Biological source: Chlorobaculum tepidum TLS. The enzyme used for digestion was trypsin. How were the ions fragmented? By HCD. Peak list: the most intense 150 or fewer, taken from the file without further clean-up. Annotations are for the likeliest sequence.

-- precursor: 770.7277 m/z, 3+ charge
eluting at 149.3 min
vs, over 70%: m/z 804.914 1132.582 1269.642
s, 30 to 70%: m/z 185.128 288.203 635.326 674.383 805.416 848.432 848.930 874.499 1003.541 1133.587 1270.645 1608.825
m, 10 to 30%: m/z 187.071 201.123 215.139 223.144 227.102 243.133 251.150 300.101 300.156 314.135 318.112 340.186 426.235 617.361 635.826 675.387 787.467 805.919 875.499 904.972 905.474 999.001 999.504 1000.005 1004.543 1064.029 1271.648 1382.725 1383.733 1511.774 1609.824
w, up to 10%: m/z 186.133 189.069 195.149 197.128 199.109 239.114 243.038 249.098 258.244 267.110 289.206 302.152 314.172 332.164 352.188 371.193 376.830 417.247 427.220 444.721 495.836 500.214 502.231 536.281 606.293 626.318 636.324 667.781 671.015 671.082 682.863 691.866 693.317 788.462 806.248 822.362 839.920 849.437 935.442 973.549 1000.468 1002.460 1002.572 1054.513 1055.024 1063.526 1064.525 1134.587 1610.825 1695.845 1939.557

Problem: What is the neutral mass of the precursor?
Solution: 2309.161 Da, from (m/z − 1.00728) × 3.

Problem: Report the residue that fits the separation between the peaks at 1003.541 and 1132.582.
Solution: The residue mass of glutamate (E) is 129.043, which matches the gap of 129.041.

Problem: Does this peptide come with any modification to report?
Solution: Nope.

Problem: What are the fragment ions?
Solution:
185.128 b2
186.133 b2 isotope
187.071 EG internal
189.069 GM internal
199.109 PE-CO internal
201.123 LS internal
215.139 LE-CO internal
227.102 PE internal
239.114 HE-CO internal
243.133 LE internal
249.098 HE-H2O internal
251.150 LH internal
267.110 HE internal
288.203 y2
289.206 y2 isotope
300.101 EGM-H2O internal
300.156 LEG internal
302.152 GML internal
314.135 SPE internal
314.172 b3
318.112 EGM internal
332.164 MLS internal
340.186 PEL internal
371.193 b4
417.247 y3
427.220 LSPE internal
502.231 b5
617.361 y5
626.318 y11-H2O 2+
635.326 y11 2+
635.826 y11 2+ isotope
636.324 y11 2+ 2nd isotope
674.383 y6
675.387 y6 isotope
682.863 y12-H2O 2+
691.866 y12 2+
787.467 y7
804.914 y14 2+
805.416 y14 2+ isotope
805.919 y14 2+ 2nd isotope
839.920 y15-NH3 2+
848.432 y15 2+
848.930 y15 2+ isotope
849.437 y15 2+ 2nd isotope
874.499 y8
875.499 y8 isotope
904.972 y16 2+
905.474 y16 2+ isotope
999.001 y18 2+
999.504 y18 2+ isotope
1000.005 y18 2+ 2nd isotope
1003.541 y9
1004.543 y9 isotope
1054.513 y19-H2O 2+
1055.024 y19-H2O 2+ isotope
1063.526 y19 2+
1064.029 y19 2+ isotope
1064.525 y19 2+ 2nd isotope
1132.582 y10
1133.587 y10 isotope
1134.587 y10 2nd isotope
1269.642 y11
1270.645 y11 isotope
1271.648 y11 2nd isotope
1382.725 y12
1383.733 y12 isotope
1511.774 y13
1608.825 y14
1609.824 y14 isotope
1610.825 y14 2nd isotope
1695.845 y15

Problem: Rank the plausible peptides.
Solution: ALEGMLSPELHEESLGSLEIR
Match probability: 99%

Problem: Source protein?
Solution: Translation initiation factor IF-2 (infB, Q8KFT1), residues 806 to 826.

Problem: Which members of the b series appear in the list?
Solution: b2, b3, b4 and b5.

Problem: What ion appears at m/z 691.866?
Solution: The peak at m/z 691.866 is the ion y12 2+, which here means the last 12 residues (LHEESLGSLEIR), charge 2+.

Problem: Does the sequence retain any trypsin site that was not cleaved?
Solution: No.